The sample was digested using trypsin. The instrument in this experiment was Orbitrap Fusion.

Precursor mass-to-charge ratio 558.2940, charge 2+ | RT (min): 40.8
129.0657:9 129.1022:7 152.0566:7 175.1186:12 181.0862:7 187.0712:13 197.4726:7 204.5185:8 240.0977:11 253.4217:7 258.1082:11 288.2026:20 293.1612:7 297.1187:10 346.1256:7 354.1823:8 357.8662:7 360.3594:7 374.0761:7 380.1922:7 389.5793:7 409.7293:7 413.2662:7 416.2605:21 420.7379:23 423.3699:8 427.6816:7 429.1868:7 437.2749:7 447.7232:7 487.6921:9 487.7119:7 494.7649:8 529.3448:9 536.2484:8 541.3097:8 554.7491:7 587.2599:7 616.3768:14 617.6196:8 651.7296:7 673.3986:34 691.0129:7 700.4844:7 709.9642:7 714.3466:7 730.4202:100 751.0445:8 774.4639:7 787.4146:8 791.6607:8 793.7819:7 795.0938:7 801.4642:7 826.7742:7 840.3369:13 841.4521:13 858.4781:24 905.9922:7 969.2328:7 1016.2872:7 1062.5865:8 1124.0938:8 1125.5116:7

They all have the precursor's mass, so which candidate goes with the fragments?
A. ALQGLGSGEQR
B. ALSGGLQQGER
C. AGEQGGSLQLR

C, i.e. AGEQGGSLQLR. The b and y ions that match come to 1 for A, 2 for B and 10 for C.

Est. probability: 99%
Explained peaks: {"y7": 730.42, "y6": 673.40, "y8": 858.48, "y8-H2O++": 420.74, "y3": 416.26, "y2": 288.20, "y5": 616.38, "y8-NH3": 841.45, "internal-GE": 187.07, "y1": 175.12, "b3": 258.11, "b3-H2O": 240.10, "b2": 129.07, "y4": 529.34}